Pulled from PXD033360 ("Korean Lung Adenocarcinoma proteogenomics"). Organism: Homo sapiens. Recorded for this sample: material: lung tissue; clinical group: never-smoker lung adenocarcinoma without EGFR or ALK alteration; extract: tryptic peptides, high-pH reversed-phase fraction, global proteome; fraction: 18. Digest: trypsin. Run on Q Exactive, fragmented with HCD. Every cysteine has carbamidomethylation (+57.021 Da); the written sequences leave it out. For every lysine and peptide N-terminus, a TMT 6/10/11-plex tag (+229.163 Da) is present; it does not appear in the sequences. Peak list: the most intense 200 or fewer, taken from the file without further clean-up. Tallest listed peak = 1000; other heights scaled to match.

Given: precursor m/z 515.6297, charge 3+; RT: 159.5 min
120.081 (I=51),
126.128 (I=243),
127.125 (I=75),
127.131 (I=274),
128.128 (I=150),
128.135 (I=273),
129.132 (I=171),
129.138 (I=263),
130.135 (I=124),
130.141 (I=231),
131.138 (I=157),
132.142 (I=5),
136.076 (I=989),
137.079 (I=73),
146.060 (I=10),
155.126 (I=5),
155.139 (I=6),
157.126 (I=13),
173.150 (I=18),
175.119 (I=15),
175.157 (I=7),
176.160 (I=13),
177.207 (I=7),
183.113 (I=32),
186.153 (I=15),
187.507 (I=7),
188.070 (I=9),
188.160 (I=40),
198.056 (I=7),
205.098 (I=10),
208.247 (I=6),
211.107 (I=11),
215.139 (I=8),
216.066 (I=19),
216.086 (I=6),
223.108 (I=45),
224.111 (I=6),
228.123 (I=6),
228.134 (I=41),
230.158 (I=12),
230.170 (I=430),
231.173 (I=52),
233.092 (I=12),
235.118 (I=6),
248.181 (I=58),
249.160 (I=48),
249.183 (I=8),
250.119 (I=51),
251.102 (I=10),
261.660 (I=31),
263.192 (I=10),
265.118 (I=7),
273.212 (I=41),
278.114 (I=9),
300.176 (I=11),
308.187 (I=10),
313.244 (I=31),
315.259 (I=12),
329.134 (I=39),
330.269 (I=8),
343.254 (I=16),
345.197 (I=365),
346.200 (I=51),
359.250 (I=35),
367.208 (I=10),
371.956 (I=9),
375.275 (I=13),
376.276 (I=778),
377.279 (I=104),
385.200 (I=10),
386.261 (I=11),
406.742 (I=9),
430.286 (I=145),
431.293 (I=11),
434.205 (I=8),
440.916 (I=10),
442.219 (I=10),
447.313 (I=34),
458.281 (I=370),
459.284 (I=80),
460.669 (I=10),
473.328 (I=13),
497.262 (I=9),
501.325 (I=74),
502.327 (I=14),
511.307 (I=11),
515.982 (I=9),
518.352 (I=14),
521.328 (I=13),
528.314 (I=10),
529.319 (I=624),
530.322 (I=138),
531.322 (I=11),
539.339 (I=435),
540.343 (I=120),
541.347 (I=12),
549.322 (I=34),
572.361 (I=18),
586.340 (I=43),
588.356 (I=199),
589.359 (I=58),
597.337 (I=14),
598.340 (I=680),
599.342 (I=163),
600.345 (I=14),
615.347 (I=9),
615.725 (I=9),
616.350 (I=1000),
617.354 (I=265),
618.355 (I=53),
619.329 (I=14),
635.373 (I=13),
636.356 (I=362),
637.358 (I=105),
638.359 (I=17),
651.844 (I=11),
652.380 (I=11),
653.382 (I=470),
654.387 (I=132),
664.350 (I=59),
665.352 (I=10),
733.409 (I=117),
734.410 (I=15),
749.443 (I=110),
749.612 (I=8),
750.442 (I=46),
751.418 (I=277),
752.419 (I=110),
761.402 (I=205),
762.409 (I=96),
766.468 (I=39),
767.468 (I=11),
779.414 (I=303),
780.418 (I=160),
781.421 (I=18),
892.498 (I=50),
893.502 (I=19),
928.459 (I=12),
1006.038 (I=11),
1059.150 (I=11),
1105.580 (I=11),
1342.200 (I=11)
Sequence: DLASYLNYK
ID confidence: almost certain
Modifications: only the fixed ones
Chemical formula: C66[13C]8H115N13[15N]2O20
Backbone bonds with an ion: 8 of 8
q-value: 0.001
Protein match: Transmembrane protein 214 (TMEM214, Q6NUQ4)
Residues: 144-152
Protein's organism: Homo sapiens
Neutral mass: 1543.867 Da
Assigned peaks: tag reporter 126.128, tag reporter 127.125, tag reporter 127.131, tag reporter 128.128, tag reporter 128.135, tag reporter 129.132, tag reporter 129.138, tag reporter 130.135, tag reporter 130.141, tag reporter 131.138, tag reporter iso1 132.142, Imm-Y 136.076, Imm-Y iso1 137.079, internal SY-28 223.108, internal SY-28 iso1 224.111, internal LN 228.134, whole tag 230.170, whole tag iso1 231.173, internal SY-18 233.092, internal NY-28 250.119, internal SY 251.102, y2-17^2 261.660, internal NY 278.114, b1 345.197, b1 iso1 346.200, y1-17 359.250, y1 376.276, y1 iso1 377.279, a2 430.286, a2 iso1 431.293, b2 458.281, b2 iso1 459.284, a3 501.325, a3 iso1 502.327, b3-18 511.307, y2-18 521.328, b3 529.319, b3 iso1 530.322, b3 iso2 531.322, y2 539.339, y2 iso1 540.343, y2 iso2 541.347, a4 588.356, a4 iso1 589.359, b4-18 598.340, b4-18 iso1 599.342, b4-18 iso2 600.345, b4 616.350, b4 iso1 617.354, b4 iso2 618.355, y3-18 635.373, y3-17 636.356, y3-17 iso1 637.358, y3-17 iso2 638.359, y3 653.382, y3 iso1 654.387, y4-17 749.443, y4-17 iso1 750.442, a5 751.418, a5 iso1 752.419, b5-18 761.402, b5-18 iso1 762.409, y4 766.468, y4 iso1 767.468, b5 779.414, b5 iso1 780.418, b5 iso2 781.421, b6 892.498, b6 iso1 893.502